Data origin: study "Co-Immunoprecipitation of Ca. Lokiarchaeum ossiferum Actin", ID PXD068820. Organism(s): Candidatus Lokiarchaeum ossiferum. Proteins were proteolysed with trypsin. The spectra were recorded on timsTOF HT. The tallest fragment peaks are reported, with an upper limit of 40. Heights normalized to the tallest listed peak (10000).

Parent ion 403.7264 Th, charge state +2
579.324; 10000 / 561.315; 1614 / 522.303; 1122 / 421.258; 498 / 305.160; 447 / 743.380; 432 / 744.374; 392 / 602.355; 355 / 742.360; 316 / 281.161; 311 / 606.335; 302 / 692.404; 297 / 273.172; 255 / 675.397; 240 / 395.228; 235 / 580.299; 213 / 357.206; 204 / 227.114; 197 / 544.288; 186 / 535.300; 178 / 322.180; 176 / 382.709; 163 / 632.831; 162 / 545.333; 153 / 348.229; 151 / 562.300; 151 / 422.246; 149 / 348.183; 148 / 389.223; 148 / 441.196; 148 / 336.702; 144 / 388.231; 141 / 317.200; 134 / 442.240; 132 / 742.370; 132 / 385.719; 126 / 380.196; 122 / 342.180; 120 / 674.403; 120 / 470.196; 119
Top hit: GGIGTVFR
Chance of being right: 0.99
Alternatives: none
Mods: none | Calculated mass: 805.4446 Da | Precursor mass error: -7.9 ppm | Matched intensity: 71% | Bonds covered: 4 of 7 | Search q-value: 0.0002 | Protein match: Tungsten-containing aldehyde ferredoxin oxidoreductase (NEF87_000081, A0ABY6HJT9) | Residues the ladder does not order: V6-R8
Explained peaks: 281.161 y5-18(2+) | 305.160 y2-17 | 421.258 y3 | 522.303 y4 | 561.315 y5-18 | 562.300 y5-17 | 579.324 y5 | 674.403 y6-18 | 692.404 y6